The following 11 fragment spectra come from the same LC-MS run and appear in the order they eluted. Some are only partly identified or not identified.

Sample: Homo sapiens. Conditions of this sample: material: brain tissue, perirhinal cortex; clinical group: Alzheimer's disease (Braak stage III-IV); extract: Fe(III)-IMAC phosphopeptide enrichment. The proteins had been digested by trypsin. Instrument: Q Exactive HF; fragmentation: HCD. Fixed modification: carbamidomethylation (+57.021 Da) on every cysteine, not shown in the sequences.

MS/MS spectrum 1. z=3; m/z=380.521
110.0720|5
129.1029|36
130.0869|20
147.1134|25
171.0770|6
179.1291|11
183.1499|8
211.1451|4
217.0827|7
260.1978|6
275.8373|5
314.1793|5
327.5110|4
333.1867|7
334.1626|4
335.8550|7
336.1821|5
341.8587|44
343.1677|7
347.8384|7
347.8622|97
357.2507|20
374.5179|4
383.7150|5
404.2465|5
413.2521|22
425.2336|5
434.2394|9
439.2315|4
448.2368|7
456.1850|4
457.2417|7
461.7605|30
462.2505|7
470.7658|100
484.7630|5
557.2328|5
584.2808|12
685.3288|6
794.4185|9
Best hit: TDS[+79.9663]RDKPLK (prob. 0.99)
Mods: phosphorylation on S3
Theoretical neutral mass: 1138.5384 Da
Bonds covered: 4 of 8
Taxon: Homo sapiens
Precursor neutral mass: 1138.541 Da
Peak assignments: y1-H2O (129.1029), y1-NH3 (130.0869), y1 (147.1134), y3^2 (179.1291), internal PL-CO (183.1499), internal PL (211.1451), b2 (217.0827), y2 (260.1978), b6-H3PO4^2 (343.1677), precursor-H3PO4^3 (347.8622), y3 (357.2507), precursor-H2O^3 (374.5179), y7-H3PO4^2 (413.2521), b8-H3PO4^2 (448.2368), y8-H3PO4^2 (470.7658), b5-H3PO4 (557.2328), b6-H3PO4 (685.3288)

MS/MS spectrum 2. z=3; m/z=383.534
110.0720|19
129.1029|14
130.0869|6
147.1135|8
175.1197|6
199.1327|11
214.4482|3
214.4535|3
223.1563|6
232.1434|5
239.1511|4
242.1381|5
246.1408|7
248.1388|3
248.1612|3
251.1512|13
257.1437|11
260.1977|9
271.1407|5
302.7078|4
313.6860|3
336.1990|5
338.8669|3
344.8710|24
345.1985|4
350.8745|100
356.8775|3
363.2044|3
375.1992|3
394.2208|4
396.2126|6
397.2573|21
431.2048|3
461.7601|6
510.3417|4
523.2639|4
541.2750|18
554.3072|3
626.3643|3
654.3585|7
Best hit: VRDS[+79.9663]TLHLK (prob. 0.75) or VRDST[+79.9663]LHLK (prob. 0.25)
Taxon: Homo sapiens
Precursor neutral mass: 1147.580 Da
Peak assignments (top candidate): Imm-H (110.0720), y1-H2O (129.1029), y1-NH3 (130.0869), y1 (147.1135), y3^2 (199.1327), internal LH-CO (223.1563), b2-NH3 (239.1511), internal LH (251.1512), y2 (260.1977), b5-H3PO4^2 (271.1407), precursor-H3PO4^3 (350.8745), b7-H3PO4^2 (396.2126), y3 (397.2573), y4 (510.3417), b5-H3PO4 (541.2750), b6-H3PO4 (654.3585)

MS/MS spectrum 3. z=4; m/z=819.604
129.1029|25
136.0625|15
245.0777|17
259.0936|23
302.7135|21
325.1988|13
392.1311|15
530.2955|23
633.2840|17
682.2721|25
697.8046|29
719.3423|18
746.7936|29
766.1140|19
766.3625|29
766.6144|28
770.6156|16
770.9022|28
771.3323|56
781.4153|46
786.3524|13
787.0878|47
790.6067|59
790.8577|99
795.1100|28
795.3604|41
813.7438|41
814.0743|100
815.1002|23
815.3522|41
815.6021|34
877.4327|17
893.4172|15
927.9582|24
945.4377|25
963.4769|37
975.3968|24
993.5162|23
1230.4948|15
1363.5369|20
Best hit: EDS[+79.9663]KEAEKS[+79.9663]GEATDGARPQALPEPMQESK (prob. 0.60) or something unlisted (prob. 0.40)
Precursor neutral mass: 3274.387 Da
Peak assignments: y1-H2O (129.1029), b2 (245.0777), y6 (719.3423), precursor-H3PO4^4 (795.1100), precursor-H3PO4^4+i (795.3604), precursor-H2O^4 (815.1002), precursor-NH3^4 (815.3522), precursor-NH3^4+i (815.6021), y16^2 (877.4327), y17^2 (927.9582), y8 (945.4377), y18^2 (963.4769)

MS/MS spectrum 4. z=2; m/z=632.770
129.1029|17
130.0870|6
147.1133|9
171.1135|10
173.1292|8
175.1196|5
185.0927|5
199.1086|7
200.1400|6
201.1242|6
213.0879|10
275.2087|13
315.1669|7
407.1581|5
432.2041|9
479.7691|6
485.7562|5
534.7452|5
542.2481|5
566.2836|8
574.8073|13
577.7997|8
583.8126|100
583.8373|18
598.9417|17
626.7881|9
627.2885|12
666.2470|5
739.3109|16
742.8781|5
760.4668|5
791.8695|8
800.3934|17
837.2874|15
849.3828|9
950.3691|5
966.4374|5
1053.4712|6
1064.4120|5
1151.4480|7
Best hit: ISNITCDS[+79.9663]FK (prob. 0.65) or ISNIT[+79.9663]CDSFK (prob. 0.35)
Taxon: Homo sapiens
Precursor neutral mass: 1263.525 Da
Peak assignments (top candidate): y1-H2O (129.1029), y1-NH3 (130.0870), y1 (147.1133), a2 (173.1292), b2 (201.1242), b3 (315.1669), y6-H3PO4 (739.3109), y6 (837.2874), y7 (950.3691), y8-H3PO4 (966.4374), y9-H3PO4 (1053.4712), y8 (1064.4120), y9 (1151.4480)

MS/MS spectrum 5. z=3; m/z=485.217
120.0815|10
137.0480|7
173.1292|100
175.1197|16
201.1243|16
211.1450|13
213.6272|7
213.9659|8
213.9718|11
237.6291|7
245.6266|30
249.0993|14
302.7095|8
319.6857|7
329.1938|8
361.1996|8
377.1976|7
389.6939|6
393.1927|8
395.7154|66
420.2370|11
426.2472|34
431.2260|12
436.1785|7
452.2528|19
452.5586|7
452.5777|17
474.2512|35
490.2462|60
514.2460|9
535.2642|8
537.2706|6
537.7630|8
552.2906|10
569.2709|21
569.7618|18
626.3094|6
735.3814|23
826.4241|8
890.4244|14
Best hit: SIQHS[+79.9663]ISMPAM[+15.9949]R (prob. 0.40) or SIQHS[+79.9663]ISM[+15.9949]PAMR (prob. 0.35) or SIQHSIS[+79.9663]M[+15.9949]PAMR (prob. 0.20)
Precursor neutral mass: 1452.629 Da
Peak assignments (top candidate): a2 (173.1292), y1 (175.1197), b2 (201.1243), y4-CH4SO^2 (213.6272), y4^2 (245.6266), y3-CH4SO (329.1938), y3 (393.1927), y4-CH4SO (426.2472), precursor-H3PO4^3 (452.5586), y4 (490.2462), y9-H3PO4^2 (514.2460), b5-H3PO4 (535.2642), b7-H3PO4 (735.3814), y8-H3PO4 (890.4244)

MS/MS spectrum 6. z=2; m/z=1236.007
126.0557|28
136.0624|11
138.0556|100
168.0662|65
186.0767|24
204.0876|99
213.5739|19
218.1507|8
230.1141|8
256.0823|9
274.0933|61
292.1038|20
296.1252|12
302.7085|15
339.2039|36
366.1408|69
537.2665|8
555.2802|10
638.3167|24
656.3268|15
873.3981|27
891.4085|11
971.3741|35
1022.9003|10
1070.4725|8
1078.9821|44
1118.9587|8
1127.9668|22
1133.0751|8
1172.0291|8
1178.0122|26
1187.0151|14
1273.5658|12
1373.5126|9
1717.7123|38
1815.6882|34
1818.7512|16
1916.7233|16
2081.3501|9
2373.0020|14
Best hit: ESPLQTPTEDGSEEPGSETS[+79.9663]DAK (prob. 0.55) or ESPLQTPTEDGSEEPGSET[+79.9663]SDAK (prob. 0.20) or ESPLQTPTEDGSEEPGS[+79.9663]ETSDAK (prob. 0.15)
Taxon: Homo sapiens
Precursor neutral mass: 2469.999 Da
Peak assignments (top candidate): y2 (218.1507), b3-H2O (296.1252), internal PLQ (339.2039), b5-H2O (537.2665), b5 (555.2802), b6-H2O (638.3167), b6 (656.3268), y9-H3PO4 (873.3981), y9 (971.3741), y19^2 (1022.9003), y21-H3PO4^2 (1078.9821), y21-H2O^2 (1118.9587), y21^2 (1127.9668), precursor-H3PO4^2 (1187.0151), y13 (1373.5126), y17-H3PO4 (1717.7123), y17 (1815.6882), y18-H3PO4 (1818.7512), y18 (1916.7233)

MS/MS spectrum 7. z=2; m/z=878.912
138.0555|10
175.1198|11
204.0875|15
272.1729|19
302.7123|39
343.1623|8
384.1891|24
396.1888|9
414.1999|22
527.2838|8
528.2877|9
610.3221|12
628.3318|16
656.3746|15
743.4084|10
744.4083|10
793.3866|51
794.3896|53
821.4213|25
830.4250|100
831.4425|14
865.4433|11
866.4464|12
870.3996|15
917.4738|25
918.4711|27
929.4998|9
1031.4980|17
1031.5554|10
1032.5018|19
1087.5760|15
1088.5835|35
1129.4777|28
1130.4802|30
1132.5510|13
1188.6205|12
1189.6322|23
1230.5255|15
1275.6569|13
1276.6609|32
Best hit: S[+79.9663]VSGASTGLSSSPLSSPR (prob. 0.75) or SVS[+79.9663]GASTGLSSSPLSSPR (prob. 0.25)
Taxon: Homo sapiens
Precursor neutral mass: 1755.809 Da
Peak assignments (top candidate): y1 (175.1198), y2 (272.1729), b5-H3PO4 (384.1891), y6 (656.3746), y7 (743.4084), precursor-NH3^2 (870.3996), y9 (917.4738), y9+i (918.4711), y11 (1087.5760), y12 (1188.6205), y13 (1275.6569)

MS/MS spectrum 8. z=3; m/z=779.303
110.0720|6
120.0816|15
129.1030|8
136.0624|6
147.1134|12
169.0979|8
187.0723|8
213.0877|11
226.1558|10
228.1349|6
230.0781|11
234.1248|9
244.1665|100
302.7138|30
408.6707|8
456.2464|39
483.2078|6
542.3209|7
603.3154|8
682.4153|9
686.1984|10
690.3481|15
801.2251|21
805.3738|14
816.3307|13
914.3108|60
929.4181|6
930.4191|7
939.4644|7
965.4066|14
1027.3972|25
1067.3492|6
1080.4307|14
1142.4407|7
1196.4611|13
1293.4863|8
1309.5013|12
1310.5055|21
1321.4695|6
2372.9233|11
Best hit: SRS[+79.9663]CDDLLNDDCDSFPDPK (prob. 0.70) or S[+79.9663]RSCDDLLNDDCDSFPDPK (prob. 0.30)
Taxon: Homo sapiens
Precursor neutral mass: 2334.887 Da
Peak assignments (top candidate): Imm-F (120.0816), y1-H2O (129.1030), y1 (147.1134), internal PD (213.0877), y2-H2O (226.1558), internal LN (228.1349), internal ND (230.0781), y2 (244.1665), b7-H3PO4^2 (408.6707), y4 (456.2464), y8^2 (483.2078), y5 (603.3154), b5 (686.1984), y6 (690.3481), b6 (801.2251), y7 (805.3738), b7-H3PO4 (816.3307), b7 (914.3108), b8-H3PO4 (929.4181), b8-H3PO4+i (930.4191), y8 (965.4066), b8 (1027.3972), y9 (1080.4307), y11 (1309.5013)

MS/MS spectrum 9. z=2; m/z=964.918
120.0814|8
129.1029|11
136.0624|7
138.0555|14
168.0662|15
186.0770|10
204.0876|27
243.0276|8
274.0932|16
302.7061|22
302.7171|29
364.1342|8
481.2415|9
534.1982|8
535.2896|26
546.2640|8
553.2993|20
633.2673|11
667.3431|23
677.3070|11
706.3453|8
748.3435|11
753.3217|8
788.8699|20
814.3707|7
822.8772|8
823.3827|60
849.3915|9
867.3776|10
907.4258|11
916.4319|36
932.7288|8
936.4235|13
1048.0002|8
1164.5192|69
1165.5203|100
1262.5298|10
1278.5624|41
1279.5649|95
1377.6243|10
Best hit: SVS[+79.9663]PTVNPMSTAMQNER (prob. 0.85) or S[+79.9663]VSPTVNPMSTAMQNER (prob. 0.10)
Mods: phosphorylation on S3
Theoretical neutral mass: 1927.8169 Da
Bonds covered: 8 of 16
Taxon: Homo sapiens
Precursor neutral mass: 1927.821 Da
Peak assignments (top candidate): b5-H2O (534.1982), y4 (546.2640), b6-H3PO4 (553.2993), b6-H2O (633.2673), b7-H3PO4 (667.3431), y5 (677.3070), y6 (748.3435), y15-H3PO4^2 (822.8772), y7 (849.3915), y8 (936.4235), y10 (1164.5192), y11 (1278.5624), y12 (1377.6243)

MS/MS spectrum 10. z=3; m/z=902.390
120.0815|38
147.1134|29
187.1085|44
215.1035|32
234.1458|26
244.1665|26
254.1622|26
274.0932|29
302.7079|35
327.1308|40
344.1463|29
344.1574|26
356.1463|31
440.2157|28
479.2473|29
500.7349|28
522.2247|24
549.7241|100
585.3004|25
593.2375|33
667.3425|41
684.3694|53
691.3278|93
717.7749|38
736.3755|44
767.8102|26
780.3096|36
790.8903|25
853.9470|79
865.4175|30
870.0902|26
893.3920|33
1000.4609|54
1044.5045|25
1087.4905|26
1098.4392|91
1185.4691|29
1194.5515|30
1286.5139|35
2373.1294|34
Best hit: QSQIQVFEDGADTTSPET[+79.9663]PDSSASK (prob. 0.90)
Mods: phosphorylation on T18
Theoretical neutral mass: 2704.1389 Da
Bonds covered: 10 of 24
Taxon: Homo sapiens
Precursor neutral mass: 2704.148 Da
Peak assignments: Imm-F (120.0815), y1 (147.1134), y2 (234.1458), b3-NH3 (327.1308), b3 (344.1574), b4-NH3 (440.2157), y5 (479.2473), y10-H3PO4^2 (500.7349), y10^2 (549.7241), b5 (585.3004), y11^2 (593.2375), b6-NH3 (667.3425), b6 (684.3694), y7 (691.3278), y10-H3PO4 (1000.4609), y11-H3PO4 (1087.4905), y10 (1098.4392), y11 (1185.4691), y12 (1286.5139)

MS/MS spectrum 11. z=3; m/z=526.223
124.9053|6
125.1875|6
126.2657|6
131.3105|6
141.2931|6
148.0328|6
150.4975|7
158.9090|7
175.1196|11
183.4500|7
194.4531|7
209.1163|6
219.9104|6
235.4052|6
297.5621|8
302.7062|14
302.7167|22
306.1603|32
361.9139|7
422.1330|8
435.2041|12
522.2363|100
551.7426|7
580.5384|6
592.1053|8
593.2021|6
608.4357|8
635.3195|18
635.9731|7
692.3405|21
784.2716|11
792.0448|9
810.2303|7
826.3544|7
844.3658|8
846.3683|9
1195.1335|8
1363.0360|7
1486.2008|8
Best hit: APS[+79.9663]WFDTGLSEMR (prob. 0.95)
Mods: phosphorylation on S3
Theoretical neutral mass: 1575.6429 Da
Bonds covered: 7 of 12
Taxon: Homo sapiens
Precursor neutral mass: 1575.647 Da
Peak assignments: y1 (175.1196), y2 (306.1603), y3 (435.2041), y4 (522.2363), y5 (635.3195), y6 (692.3405), b6 (784.2716), b8-H3PO4 (844.3658)